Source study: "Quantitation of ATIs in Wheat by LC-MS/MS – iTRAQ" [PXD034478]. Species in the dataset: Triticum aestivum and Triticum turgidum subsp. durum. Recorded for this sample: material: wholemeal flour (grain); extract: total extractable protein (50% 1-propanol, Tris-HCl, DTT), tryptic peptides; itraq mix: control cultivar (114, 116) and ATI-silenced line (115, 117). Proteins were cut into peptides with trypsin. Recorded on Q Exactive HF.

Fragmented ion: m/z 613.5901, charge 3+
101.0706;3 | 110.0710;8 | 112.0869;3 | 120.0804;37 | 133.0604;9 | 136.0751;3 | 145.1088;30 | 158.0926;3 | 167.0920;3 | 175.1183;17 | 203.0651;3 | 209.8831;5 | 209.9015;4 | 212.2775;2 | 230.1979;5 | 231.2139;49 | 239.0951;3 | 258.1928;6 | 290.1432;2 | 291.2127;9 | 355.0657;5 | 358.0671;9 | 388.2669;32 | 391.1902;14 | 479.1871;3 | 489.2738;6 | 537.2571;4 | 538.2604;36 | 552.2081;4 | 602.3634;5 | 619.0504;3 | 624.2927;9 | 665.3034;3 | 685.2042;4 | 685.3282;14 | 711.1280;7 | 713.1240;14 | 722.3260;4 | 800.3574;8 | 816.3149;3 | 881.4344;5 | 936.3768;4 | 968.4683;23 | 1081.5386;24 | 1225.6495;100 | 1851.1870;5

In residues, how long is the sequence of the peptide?
Its length is 16 residues.

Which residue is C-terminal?
R, that is, arginine.

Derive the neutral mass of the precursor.
First m/z − 1.00728, then × 3: 1837.748 Da.

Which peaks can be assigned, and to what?
y1 +R at 175.1183, y2 +D at 290.1432, y3 +T at 391.1902, y4 +F at 538.2604, y5 +F at 685.3282, y6 +D at 800.3574, b5 at 552.2081, b6 +L at 665.3034, b7 +G at 722.3260, y1-NH3 at 158.0926, immonium Q at 101.0706, immonium H at 110.0710, immonium R-NH3 at 112.0869, immonium F at 120.0804

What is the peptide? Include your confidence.
1. DQGHNLGSDDDFFTDR (almost certain)

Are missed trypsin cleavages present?
No missed cleavages.